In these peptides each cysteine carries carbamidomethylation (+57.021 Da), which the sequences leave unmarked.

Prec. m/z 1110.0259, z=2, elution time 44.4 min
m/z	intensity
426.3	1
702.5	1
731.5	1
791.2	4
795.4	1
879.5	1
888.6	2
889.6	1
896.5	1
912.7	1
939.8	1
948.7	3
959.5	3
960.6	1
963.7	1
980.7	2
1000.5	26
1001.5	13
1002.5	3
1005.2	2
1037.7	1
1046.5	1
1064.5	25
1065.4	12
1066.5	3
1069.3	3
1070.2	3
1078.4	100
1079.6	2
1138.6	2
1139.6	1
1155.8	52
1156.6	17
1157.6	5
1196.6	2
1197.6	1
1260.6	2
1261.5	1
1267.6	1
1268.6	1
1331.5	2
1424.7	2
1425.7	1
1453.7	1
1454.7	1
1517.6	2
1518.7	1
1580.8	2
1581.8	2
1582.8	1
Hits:
* FM(ox)TGADRPGDPVAWQENAIK	0.90
Chemical formula: C97H147N27O31S; Calculated mass: 2218.0477 Da; Mass error: -4.7 ppm; Share of listed intensity explained: 38%; Bonds covered: 4 of 19; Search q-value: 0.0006; Protein: Poly(3-hydroxyalkanoate) polymerase 1 (phaA, Q88D25); Location: 494-513; Taxon: Pseudomonas putida; Neutral mass: 2218.037 Da
Explained peaks:
1155.8: y10
1064.5: b10
1156.6: y10+i
1065.4: b10+i
791.2: y14(2+)
959.5: y8
980.7: b18(2+)
1138.6: y10-17
1260.6: b12
960.6: y8+i
1261.5: b12+i
1139.6: y10-17+i

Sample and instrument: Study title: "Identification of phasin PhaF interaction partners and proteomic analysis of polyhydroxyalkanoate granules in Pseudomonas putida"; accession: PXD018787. Sample source (organism): Pseudomonas putida KT2440. The study identifies proteins interacting with the PHA granule phasin PhaF in Pseudomonas putida KT2440 by His6-PhaF pull-down compared with no-bait controls on Ni-Sepharose. Separately, the PHA granule-associated proteome was determined using granules isolated by glycerol or sucrose gradient methods from cells grown under nitrogen-limited, PHA-accumulating conditions. Sample details: strain: KT2440; material: PHA granules; medium: M63 nitrogen-limited minimal medium with 15 mM sodium octanoate; time: 24 hours; extract: sucrose gradient granule isolation. Digest: trypsin. The peptide ions were fragmented by CID; the mass spectrometer was LTQ Orbitrap Velos. Fragment m/z values are accurate only to about 0.5.